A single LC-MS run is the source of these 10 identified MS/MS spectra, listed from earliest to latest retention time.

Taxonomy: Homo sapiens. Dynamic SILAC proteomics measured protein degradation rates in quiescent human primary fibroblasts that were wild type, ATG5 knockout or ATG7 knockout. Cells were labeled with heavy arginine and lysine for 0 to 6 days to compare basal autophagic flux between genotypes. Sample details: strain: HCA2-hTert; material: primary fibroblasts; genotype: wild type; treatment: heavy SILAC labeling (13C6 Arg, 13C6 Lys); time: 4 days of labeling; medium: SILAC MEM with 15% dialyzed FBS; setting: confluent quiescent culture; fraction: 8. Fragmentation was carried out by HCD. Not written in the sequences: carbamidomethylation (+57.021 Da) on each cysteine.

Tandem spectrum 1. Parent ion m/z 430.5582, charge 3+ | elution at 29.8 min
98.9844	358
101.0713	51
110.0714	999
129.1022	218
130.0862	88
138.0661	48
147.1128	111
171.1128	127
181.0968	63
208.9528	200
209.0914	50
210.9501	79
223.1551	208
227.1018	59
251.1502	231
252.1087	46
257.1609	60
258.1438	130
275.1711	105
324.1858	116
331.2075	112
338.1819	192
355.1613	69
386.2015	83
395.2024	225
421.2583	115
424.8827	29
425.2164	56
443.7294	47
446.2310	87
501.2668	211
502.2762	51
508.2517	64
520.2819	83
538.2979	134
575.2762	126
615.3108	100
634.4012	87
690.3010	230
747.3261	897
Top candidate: HLSLSHNPEQK, probability 0.99
Assignments:
  110.07 Imm-H
  251.15 b2
  395.20 b7²⁺
  129.10 y1-H2O
  501.27 y4
  223.16 a2
  338.18 b3
  538.30 b5
  258.14 y2-NH3
  147.11 y1
  275.17 y2
  615.31 y5
  130.09 y1-NH3
  520.28 b5-H2O
  386.20 y3-H2O
  355.16 int PEQ
  508.25 b9²⁺
  257.16 y2-H2O
  227.10 int PE
  425.22 int SLSH
  101.07 Imm-Q
  209.09 int PE-H2O
  443.73 b8²⁺
  252.11 int HN
  424.88 parent-NH3³⁺

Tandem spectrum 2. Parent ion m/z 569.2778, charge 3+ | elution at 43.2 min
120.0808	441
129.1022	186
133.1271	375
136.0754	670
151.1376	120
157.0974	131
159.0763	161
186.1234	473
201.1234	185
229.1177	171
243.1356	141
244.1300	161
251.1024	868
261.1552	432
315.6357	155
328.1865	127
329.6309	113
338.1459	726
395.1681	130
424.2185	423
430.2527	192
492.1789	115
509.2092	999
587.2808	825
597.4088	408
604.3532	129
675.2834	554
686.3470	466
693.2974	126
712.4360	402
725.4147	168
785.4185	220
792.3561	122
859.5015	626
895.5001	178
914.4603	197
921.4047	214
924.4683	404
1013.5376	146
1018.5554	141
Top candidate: HEQNPSVEVVYYNK, probability 0.99
Assignments:
  509.21 b4
  587.28 y4
  338.15 b6-H2O²⁺
  136.08 Imm-Y
  675.28 b6-H2O
  686.35 y5
  261.16 y2
  424.22 y3
  785.42 y6
  921.40 b8
  914.46 y7
  129.10 y1-H2O
  201.12 int VE-CO
  229.12 int VE
  244.13 y2-NH3
  1013.54 y8
  395.17 b3
  328.19 int VEV
  693.30 b6
  792.36 b7
  492.18 b4-NH3

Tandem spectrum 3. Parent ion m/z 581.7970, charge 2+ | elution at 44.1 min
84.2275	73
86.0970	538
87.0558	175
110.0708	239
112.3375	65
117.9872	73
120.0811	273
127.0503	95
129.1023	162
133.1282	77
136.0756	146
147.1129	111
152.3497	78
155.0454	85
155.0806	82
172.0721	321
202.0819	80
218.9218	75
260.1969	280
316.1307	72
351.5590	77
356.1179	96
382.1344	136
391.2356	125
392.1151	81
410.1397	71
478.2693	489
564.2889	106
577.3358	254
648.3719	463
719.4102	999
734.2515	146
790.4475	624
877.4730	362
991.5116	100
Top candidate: GNNSAAAVSMLK, probability 0.99
Assignments:
  719.41 y7
  790.45 y8
  86.10 Imm-L/I
  478.27 y4
  648.37 y6
  877.47 y9
  172.07 b2
  260.20 y2
  577.34 y5
  87.06 Imm-N
  129.10 y1-H2O
  391.24 y3
  147.11 y1
  991.51 y10
  356.12 b4-NH3
  155.05 b2-NH3
  202.08 int NS

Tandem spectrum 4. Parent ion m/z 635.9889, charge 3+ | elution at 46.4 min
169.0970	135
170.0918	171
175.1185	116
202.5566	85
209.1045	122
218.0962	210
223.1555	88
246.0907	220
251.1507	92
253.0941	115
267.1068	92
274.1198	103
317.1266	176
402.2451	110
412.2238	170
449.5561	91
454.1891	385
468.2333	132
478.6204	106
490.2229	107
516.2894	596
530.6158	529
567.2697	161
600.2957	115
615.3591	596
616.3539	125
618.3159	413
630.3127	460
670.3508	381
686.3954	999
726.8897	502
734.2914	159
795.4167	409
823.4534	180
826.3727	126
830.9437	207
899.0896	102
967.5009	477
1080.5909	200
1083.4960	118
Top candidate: NMAHLCVIGSHAVNGVAR, probability 0.99
Assignments:
  686.40 y7
  516.29 y5
  615.36 y6
  530.62 y15³⁺
  726.89 y14²⁺
  967.50 y10
  630.31 parent-NH3³⁺
  795.42 y15²⁺
  454.19 b4
  670.35 y13²⁺
  246.09 b2
  218.10 a2
  830.94 y16²⁺
  1080.59 y11
  823.45 y8
  317.13 b3
  412.22 y8²⁺
  567.27 b5
  826.37 b7
  209.10 int AH
  1083.50 b10
  175.12 y1
  402.25 y4
  490.22 b9-NH3²⁺
  274.12 int LC
  251.15 int HL
  223.16 int HL-CO

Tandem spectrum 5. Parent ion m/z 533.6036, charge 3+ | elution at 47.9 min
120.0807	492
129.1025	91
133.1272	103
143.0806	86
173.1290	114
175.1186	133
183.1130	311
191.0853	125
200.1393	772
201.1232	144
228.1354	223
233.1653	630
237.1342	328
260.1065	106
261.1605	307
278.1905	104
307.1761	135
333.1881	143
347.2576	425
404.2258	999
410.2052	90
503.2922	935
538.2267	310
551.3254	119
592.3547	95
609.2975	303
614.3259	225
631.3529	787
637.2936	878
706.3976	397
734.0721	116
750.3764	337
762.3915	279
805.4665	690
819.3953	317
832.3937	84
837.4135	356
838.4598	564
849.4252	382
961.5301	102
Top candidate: HVEDGVLSMQVASAR, probability 0.99
Assignments:
  404.23 y4
  503.29 y5
  637.29 b6
  631.35 y6
  200.14 int QV-CO
  849.43 y8
  837.41 b8
  750.38 b7
  237.13 b2
  819.40 b8-H2O
  183.11 int LS-H2O
  538.23 b5
  609.30 a6
  762.39 y7
  614.33 y6-NH3
  228.14 int QV
  201.12 int LS
  333.19 y3
  307.18 y6-H2O²⁺
  175.12 y1
  173.13 int LS-CO
  260.11 int MQ
  410.21 b8-H2O²⁺
  832.39 y8-NH3

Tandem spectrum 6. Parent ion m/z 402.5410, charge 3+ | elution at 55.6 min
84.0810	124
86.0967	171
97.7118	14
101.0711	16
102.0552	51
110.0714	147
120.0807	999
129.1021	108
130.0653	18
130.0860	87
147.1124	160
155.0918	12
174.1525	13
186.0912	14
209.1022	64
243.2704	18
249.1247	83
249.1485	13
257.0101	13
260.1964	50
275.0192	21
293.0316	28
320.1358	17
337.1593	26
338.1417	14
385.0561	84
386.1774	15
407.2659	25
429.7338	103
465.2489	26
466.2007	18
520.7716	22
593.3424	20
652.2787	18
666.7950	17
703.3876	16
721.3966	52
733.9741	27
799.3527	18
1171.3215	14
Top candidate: FEAHQWFLK, probability 0.99
Assignments:
  120.08 Imm-F
  86.10 Imm-L/I
  147.11 y1
  110.07 Imm-H
  84.08 Imm-K-NH3
  129.10 y1-H2O
  429.73 y6²⁺
  130.09 y1-NH3
  249.12 a2
  209.10 int AH
  721.40 y5
  102.06 Imm-E
  260.20 y2
  465.25 y7²⁺
  337.16 int AHQ
  407.27 y3
  520.77 y8-H2O²⁺
  593.34 y4
  799.35 b6
  466.20 int EAHQ
  101.07 Imm-Q

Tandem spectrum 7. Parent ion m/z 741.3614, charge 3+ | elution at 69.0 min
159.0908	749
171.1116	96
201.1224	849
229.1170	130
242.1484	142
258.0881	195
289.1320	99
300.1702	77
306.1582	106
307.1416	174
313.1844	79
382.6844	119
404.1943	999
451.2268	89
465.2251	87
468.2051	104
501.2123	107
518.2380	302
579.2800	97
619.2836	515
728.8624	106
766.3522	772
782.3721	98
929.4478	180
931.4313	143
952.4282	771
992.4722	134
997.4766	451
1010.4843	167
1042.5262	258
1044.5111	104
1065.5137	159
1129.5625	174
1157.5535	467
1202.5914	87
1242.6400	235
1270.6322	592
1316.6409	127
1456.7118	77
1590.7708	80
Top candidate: DLPNRPETSFLWFTNPCK, probability 0.99
Assignments:
  404.19 y3
  201.12 a2
  766.35 y6
  952.43 y7
  159.09 Imm-W
  1270.63 b11
  619.28 y5
  1157.55 b10
  997.48 y16²⁺
  518.24 y4
  1242.64 a11
  258.09 int PC
  307.14 y2
  1129.56 a10
  1010.48 b9
  1065.51 y8
  992.47 b9-H2O
  229.12 b2
  501.21 y4-NH3
  728.86 b12²⁺
  468.21 y7-NH3²⁺
  289.13 y2-H2O
  579.28 b10²⁺
  300.17 int LW
  1456.71 b12
Another precursor seems to contribute: GLALAVAGGVVNSALYNVDAGHR (3+, m/z 742.07): b2 171.11, b3 242.15, y8 931.43, y9 1044.51, y11 1202.59

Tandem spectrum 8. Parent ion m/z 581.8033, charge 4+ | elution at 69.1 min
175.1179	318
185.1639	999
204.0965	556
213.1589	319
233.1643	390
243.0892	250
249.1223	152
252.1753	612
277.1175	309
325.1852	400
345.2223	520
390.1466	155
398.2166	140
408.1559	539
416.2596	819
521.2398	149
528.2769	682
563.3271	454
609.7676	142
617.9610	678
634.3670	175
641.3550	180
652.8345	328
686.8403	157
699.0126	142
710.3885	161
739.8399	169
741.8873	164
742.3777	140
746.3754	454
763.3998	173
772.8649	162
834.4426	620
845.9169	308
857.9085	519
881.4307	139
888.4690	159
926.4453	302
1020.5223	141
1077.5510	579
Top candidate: VIFLHGLGDTGHGWAEAFAGIR, probability 0.99
Assignments:
  185.16 a2
  416.26 y4
  617.96 y18³⁺
  834.44 y8
  1077.55 y10
  345.22 y3
  857.91 y17²⁺
  563.33 y5
  746.38 y7-NH3
  652.83 b13²⁺
  213.16 b2
  175.12 y1
  845.92 b16²⁺
  926.45 y18²⁺
  634.37 y6
  763.40 y7
  772.86 y15²⁺
  686.84 y13²⁺
  1020.52 y9
  398.22 int FLH
  742.38 y21³⁺
  881.43 b17²⁺

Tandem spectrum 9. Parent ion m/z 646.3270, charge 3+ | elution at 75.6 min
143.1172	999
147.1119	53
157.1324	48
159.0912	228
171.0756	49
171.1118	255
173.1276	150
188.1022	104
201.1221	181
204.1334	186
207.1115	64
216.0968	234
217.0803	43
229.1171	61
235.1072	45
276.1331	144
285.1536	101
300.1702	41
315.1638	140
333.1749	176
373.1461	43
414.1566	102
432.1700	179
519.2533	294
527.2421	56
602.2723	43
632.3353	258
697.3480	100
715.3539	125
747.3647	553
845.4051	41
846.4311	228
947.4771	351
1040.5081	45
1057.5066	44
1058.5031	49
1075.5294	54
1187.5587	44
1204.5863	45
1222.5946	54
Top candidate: GINTTDIFQTVDLWEGK, probability 0.99
Assignments:
  143.12 a2
  747.36 y6
  947.48 y8
  519.25 y4
  632.34 y5
  171.11 b2
  216.10 int NT
  846.43 y7
  159.09 Imm-W
  204.13 y2
  201.12 int TV
  432.17 int NTTD
  333.17 y3
  173.13 int TV-CO
  276.13 int FQ
  315.16 y3-H2O
  715.35 b7
  188.10 int NT-CO
  285.15 b3
  697.35 b7-H2O
  229.12 int DI
  1222.59 y10
  1075.53 y9
  147.11 y1
  1058.50 y9-NH3
  1204.59 y10-H2O
  602.27 b6
  217.08 int TD
  373.15 int WEG
  300.17 int LW
  845.41 b8-NH3

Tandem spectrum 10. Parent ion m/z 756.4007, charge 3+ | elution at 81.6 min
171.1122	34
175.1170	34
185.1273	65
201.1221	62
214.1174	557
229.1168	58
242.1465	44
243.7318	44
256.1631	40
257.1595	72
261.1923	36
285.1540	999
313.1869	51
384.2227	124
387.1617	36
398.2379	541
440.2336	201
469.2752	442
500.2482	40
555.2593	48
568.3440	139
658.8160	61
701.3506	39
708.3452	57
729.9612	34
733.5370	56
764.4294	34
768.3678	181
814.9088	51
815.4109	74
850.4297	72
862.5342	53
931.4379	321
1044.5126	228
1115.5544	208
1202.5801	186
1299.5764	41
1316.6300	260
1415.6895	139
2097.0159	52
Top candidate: [+43.0058]-GLALAVAGGVVNSALYNVDAGHR, probability 0.99
Assignments:
  285.15 b3
  214.12 b2
  398.24 b4
  469.28 b5
  931.44 y8
  1316.63 y12
  1044.51 y9
  1115.55 y10
  440.23 y4
  1202.58 y11
  768.37 y7
  568.34 b6
  1415.69 y13
  815.41 y16²⁺ isotope
  850.43 y17²⁺
  257.16 a3
  185.13 int LA
  658.82 y12²⁺
  708.35 y13²⁺
  814.91 y16²⁺
  313.19 int VVN
  555.26 y5
  242.15 int AVA
  1299.58 y12-NH3
  256.16 int ALA
  171.11 int AV
  175.12 y1